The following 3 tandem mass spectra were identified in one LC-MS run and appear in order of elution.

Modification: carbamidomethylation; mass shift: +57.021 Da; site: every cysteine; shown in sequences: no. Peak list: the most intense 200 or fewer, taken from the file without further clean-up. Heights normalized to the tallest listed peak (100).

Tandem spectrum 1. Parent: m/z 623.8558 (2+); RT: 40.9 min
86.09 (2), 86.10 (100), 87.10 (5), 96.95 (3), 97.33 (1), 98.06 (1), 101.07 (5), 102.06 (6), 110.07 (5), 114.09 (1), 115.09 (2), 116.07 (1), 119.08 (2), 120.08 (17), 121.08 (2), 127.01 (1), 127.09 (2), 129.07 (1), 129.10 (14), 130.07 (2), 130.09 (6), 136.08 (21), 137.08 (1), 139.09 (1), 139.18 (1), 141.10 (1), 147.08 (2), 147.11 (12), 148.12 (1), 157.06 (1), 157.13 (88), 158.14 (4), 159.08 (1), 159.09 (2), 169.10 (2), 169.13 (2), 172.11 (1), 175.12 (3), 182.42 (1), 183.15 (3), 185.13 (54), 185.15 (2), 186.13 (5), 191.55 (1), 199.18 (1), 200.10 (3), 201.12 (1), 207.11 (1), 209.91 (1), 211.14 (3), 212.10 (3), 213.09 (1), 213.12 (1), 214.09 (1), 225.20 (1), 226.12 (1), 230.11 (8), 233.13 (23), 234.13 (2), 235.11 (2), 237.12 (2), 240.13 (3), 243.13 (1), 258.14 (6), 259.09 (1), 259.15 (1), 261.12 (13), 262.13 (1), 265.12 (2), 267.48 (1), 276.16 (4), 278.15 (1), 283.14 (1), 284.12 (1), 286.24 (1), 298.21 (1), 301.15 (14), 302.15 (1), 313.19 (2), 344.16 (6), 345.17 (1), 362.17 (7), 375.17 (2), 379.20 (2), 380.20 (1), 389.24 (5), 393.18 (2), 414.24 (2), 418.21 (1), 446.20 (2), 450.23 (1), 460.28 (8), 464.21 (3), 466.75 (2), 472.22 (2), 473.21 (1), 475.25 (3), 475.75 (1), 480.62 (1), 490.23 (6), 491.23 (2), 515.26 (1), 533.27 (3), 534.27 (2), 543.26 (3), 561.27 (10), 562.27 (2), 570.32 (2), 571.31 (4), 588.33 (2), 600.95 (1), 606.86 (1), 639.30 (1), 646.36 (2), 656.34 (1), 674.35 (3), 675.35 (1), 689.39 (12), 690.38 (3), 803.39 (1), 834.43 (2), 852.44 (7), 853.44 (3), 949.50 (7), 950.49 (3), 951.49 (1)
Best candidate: AILPYTQALEK (almost certain)
Assigned peaks:
mz,ion
86.10,immonium L/I
87.10,immonium L/I iso1
101.07,immonium Q
102.06,immonium E
129.10,y1-H2O
130.09,y1-NH3
136.08,immonium Y
137.08,immonium Y iso1
147.11,y1
148.12,y1 iso1
157.13,a2
158.14,a2 iso1
172.11,internal QA-CO
183.15,internal LP-CO
185.13,b2
186.13,b2 iso1
200.10,internal QA
211.14,internal LP
212.10,internal TQ-H2O
230.11,internal TQ
233.13,internal PY-CO
234.13,internal PY-CO iso1
237.12,internal YT-CO
243.13,internal LE
258.14,y2-H2O
259.15,y2-H2O iso1
261.12,internal PY
262.13,internal PY iso1
265.12,internal YT
276.16,y2
283.14,internal TQA-H2O
298.21,b3
301.15,internal TQA
302.15,internal TQA iso1
313.19,internal QAL
344.16,internal PYT-H2O
362.17,internal PYT
375.17,internal YTQ-H2O
389.24,y3
393.18,internal YTQ
418.21,y7-NH3²⁺
460.28,y4
464.21,internal YTQA
475.25,y8²⁺
475.75,y8²⁺ iso1
490.23,internal PYTQ
491.23,internal PYTQ iso1
561.27,internal PYTQA
562.27,internal PYTQA iso1
570.32,y5-H2O
571.31,y5-NH3
588.33,y5
674.35,internal PYTQAL
675.35,internal PYTQAL iso1
689.39,y6
834.43,y7-H2O
852.44,y7
853.44,y7 iso1
949.50,y8

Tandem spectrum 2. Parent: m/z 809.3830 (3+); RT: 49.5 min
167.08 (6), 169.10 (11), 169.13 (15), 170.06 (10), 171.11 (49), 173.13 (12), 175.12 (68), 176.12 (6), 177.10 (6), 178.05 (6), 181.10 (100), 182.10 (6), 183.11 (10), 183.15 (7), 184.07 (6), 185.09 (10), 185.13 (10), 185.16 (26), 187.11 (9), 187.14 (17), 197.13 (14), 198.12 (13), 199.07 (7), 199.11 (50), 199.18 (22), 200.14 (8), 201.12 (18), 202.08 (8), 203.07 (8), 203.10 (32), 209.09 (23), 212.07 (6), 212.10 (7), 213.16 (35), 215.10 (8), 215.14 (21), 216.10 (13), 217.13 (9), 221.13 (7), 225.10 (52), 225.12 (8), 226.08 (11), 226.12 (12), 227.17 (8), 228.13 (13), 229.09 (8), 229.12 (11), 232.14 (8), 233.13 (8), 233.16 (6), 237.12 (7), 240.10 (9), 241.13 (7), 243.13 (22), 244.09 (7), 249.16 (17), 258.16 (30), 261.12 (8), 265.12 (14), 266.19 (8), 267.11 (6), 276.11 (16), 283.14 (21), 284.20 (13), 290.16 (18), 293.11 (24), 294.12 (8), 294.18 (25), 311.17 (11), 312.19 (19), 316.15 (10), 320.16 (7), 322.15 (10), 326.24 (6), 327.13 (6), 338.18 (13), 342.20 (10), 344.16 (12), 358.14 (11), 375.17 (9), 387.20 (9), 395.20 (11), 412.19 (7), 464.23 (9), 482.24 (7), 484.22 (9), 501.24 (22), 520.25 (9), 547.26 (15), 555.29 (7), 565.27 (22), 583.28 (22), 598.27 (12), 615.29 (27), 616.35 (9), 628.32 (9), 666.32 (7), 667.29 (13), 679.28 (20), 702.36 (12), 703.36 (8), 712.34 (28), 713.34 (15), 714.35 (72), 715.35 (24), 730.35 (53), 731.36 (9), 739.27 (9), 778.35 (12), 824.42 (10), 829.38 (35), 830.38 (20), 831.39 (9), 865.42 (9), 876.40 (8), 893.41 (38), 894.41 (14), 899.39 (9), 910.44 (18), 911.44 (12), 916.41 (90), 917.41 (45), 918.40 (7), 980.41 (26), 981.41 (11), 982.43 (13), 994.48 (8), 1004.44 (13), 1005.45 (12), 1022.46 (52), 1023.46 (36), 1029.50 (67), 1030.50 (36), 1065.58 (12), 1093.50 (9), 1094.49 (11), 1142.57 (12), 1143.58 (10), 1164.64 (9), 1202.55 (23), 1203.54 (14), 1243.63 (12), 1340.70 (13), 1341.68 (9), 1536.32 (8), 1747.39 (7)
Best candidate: HSLGSTFYEPTIISDVNNEM[Oxidation]R (almost certain)
Assigned peaks:
mz,ion
175.12,y1
176.12,y1 iso1
225.10,b2
258.16,y2-CH4SO
283.14,b6-H2O²⁺
294.18,internal PTI-H2O
312.19,internal PTI
316.15,internal ISD
322.15,y2
338.18,b3
358.14,internal NNE
387.20,y3-CH4SO
395.20,b4
464.23,b5-H2O
482.24,b5
501.24,y4-CH4SO
555.29,a6
565.27,b6-H2O
583.28,b6
615.29,y5-CH4SO
679.28,y5
702.36,a7
703.36,a7 iso1
712.34,b7-H2O
713.34,b7-H2O iso1
714.35,y6-CH4SO
715.35,y6-CH4SO iso1
730.35,b7
731.36,b7 iso1
778.35,y6
829.38,y7-CH4SO
830.38,y7-CH4SO iso1
831.39,y7-CH4SO iso2
865.42,b16-H2O²⁺
893.41,b8
894.41,b8 iso1
916.41,y8-CH4SO
917.41,y8-CH4SO iso1
980.41,y8
981.41,y8 iso1
1004.44,b9-H2O
1005.45,b9-H2O iso1
1022.46,b9
1023.46,b9 iso1
1029.50,y9-CH4SO
1030.50,y9-CH4SO iso1
1093.50,y9
1094.49,y9 iso1
1142.57,y10-CH4SO
1143.58,y10-CH4SO iso1
1202.55,b11-H2O
1243.63,y11-CH4SO

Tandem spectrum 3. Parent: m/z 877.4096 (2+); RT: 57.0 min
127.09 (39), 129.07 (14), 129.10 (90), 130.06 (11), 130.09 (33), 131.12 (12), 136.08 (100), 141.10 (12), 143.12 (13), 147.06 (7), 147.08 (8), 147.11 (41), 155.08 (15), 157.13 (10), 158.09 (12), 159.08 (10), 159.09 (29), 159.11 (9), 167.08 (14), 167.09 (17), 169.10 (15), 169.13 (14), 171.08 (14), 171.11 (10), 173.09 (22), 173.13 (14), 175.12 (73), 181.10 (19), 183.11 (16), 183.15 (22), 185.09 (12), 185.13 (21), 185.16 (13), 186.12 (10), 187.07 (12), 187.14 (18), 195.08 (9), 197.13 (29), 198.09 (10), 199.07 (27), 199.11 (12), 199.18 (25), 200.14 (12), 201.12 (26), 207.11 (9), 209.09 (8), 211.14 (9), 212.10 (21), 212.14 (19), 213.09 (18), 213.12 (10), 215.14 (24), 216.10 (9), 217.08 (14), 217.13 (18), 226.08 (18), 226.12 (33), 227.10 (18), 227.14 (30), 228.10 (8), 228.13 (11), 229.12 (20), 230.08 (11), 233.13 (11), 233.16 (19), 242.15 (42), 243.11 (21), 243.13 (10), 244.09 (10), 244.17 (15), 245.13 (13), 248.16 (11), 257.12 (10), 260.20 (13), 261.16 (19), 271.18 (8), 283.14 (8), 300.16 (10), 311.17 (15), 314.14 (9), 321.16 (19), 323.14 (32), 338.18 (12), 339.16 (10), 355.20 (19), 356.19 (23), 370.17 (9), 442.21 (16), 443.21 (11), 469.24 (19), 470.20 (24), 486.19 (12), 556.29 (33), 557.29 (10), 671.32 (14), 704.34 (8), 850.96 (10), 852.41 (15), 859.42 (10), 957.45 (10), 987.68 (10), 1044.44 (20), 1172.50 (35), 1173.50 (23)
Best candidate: [Acetyl]-ALQNIGAGNSDDAFYR (almost certain)
Assigned peaks:
mz,ion
136.08,immonium Y
158.09,y1-NH3
175.12,y1
227.14,b2
242.15,internal IGA
243.11,internal AGN
321.16,y2-NH3
338.18,y2
355.20,b3
356.19,internal LQN
469.24,b4
556.29,y4
557.29,y4 iso1
671.32,y5
1044.44,y9
1172.50,y11
1173.50,y11 iso1

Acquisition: Digested with trypsin. Precursor fragmentation: HCD.